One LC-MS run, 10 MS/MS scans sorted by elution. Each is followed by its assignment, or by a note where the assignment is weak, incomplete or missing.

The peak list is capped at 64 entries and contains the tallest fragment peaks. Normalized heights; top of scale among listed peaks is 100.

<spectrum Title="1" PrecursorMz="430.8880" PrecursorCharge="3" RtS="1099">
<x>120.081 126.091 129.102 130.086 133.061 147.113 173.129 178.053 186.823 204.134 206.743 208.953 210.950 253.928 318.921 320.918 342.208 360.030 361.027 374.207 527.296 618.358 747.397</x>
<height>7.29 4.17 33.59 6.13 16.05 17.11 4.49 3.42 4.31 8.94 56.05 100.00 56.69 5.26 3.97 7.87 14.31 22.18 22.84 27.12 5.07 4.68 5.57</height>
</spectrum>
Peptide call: none found

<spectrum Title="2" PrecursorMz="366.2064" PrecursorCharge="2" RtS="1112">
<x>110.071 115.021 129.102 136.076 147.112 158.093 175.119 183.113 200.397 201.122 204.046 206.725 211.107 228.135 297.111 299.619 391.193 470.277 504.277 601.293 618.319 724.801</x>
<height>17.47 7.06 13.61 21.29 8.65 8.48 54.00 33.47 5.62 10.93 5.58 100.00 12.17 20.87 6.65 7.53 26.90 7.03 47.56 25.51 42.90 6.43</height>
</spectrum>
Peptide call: not identified

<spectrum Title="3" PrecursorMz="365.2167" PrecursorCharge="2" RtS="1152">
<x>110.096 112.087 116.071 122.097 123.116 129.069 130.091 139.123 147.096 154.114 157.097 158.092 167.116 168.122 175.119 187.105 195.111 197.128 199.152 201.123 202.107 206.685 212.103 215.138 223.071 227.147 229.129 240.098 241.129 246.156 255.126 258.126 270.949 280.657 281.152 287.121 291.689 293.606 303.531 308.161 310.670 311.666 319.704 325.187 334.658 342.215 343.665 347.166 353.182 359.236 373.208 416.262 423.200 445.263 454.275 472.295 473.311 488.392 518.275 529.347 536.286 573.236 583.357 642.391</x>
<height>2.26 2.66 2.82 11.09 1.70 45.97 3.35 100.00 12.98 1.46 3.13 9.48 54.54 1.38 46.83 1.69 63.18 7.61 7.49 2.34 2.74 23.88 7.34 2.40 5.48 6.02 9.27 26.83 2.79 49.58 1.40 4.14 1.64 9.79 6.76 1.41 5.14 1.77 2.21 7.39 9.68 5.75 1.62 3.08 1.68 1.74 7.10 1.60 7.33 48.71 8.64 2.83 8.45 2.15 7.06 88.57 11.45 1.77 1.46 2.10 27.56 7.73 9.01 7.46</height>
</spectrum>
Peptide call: no reliable match

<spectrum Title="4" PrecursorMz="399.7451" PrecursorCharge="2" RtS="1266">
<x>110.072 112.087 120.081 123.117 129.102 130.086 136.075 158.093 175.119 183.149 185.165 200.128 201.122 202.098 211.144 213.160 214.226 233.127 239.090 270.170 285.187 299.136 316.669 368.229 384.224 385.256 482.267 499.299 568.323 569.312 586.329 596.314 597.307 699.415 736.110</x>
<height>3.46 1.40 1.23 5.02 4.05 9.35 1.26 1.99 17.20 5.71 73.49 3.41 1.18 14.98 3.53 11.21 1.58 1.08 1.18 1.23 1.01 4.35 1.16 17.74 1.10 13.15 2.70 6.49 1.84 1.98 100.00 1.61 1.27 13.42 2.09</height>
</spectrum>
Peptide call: VISNPIR, probable, 95%
Monoisotopic mass: 797.4759 Da
Cleavages seen: 5 of 6
Order not fixed by the main ion series: P5-I6
Marked peaks: 112.09 = immonium R-NH3, 158.09 = y1-NH3, 175.12 = y1, 183.15 = internal-PI-CO, 185.17 = a2, 201.12 = internal-IS, 211.14 = internal-PI, 213.16 = b2, 299.14 = internal-SNP, 368.23 = y3-NH3, 385.26 = y3, 482.27 = y4-NH3, 499.30 = y4, 568.32 = y5-H2O, 586.33 = y5, 699.42 = y6

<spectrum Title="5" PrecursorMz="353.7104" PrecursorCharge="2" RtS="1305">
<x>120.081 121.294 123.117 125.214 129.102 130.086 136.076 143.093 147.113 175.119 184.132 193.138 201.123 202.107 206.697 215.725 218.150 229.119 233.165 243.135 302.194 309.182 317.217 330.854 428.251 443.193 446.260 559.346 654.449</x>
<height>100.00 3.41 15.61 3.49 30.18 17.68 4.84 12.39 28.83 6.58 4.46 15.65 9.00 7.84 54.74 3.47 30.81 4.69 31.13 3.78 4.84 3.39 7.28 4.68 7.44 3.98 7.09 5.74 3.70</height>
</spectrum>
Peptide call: unidentified

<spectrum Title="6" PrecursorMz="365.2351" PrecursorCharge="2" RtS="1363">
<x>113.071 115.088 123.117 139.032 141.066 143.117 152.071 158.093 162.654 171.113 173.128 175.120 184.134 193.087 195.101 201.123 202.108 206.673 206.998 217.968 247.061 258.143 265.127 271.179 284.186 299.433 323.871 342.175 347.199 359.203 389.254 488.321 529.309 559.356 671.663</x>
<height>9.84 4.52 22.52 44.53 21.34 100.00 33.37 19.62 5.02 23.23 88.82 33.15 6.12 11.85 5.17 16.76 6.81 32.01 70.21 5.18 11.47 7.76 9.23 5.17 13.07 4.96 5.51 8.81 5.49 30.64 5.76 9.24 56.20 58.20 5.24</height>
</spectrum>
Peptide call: AVAVTLR, favoured, 70%
Marked peaks: 143.12 = a2, 158.09 = y1-NH3, 171.11 = b2, 175.12 = y1, 271.18 = y2-NH3, 389.25 = y3, 488.32 = y4, 559.36 = y5

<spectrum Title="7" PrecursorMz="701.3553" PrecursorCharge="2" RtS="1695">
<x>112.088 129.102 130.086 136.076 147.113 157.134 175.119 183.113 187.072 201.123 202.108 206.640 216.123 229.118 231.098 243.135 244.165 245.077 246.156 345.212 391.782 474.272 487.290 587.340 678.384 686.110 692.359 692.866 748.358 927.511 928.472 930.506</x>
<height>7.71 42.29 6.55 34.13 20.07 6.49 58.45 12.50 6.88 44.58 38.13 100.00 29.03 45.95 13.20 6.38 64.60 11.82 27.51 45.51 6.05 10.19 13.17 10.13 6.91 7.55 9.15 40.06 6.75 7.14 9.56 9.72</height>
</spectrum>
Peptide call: LDENTEIEITPK, favoured, 80%
Marked peaks: 129.10 = y1-H2O, 130.09 = y1-NH3, 147.11 = y1, 201.12 = a2, 229.12 = b2, 244.17 = y2, 345.21 = y3, 587.34 = y5, 692.36 = parent-H2O(2+), 930.51 = y8

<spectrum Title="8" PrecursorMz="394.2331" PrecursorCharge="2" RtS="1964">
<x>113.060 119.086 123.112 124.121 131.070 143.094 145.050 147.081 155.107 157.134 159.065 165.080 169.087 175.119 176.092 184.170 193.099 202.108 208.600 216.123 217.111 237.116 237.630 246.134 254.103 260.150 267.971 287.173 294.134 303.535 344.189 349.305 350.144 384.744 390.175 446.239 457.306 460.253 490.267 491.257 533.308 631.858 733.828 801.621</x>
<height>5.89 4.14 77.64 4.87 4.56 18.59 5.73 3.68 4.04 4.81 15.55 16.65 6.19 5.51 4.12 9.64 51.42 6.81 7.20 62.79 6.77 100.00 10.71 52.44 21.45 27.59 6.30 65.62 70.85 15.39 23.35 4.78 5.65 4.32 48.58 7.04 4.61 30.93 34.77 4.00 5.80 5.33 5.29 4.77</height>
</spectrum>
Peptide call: no reliable match

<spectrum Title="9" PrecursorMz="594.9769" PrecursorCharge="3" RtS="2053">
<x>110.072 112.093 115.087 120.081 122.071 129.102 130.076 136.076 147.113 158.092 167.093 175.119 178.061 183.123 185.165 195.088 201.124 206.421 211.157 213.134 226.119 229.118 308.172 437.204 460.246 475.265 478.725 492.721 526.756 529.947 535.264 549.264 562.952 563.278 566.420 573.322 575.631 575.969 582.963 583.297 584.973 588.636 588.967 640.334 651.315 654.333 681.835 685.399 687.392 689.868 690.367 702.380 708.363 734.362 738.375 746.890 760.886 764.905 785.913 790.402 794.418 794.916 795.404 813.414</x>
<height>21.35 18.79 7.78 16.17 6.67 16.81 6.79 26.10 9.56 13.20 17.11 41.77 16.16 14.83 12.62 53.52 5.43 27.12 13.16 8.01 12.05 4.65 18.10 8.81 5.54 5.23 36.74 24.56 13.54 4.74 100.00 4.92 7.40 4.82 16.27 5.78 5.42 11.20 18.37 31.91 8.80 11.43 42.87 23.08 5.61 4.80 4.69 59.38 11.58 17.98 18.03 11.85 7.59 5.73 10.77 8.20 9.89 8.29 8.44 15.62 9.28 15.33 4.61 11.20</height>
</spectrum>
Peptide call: no peptide assigned

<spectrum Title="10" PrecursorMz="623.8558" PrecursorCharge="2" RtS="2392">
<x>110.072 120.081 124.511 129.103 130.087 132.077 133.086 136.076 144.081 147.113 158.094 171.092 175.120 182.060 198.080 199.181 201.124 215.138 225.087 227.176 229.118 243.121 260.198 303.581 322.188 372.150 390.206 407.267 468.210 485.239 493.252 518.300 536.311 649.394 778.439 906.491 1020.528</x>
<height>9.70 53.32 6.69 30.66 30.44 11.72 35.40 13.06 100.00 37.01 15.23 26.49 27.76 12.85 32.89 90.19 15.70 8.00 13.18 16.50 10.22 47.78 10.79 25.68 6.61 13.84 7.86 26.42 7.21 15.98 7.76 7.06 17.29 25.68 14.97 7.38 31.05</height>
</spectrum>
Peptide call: unknown

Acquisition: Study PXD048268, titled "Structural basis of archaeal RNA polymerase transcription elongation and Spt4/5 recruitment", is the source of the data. The material is from Pyrococcus furiosus. Sample conditions: material: His-tag affinity eluate from cell lysate; genotype: His-tagged rpoD (RNA polymerase subunit D); treatment: pulldown bait: His-tagged RNA polymerase; time: 12 hours growth; medium: half-strength SME with yeast extract, peptone, pyruvate; setting: 95 °C, anaerobic. The proteins had been digested by trypsin. Instrument of acquisition: Q Exactive HF.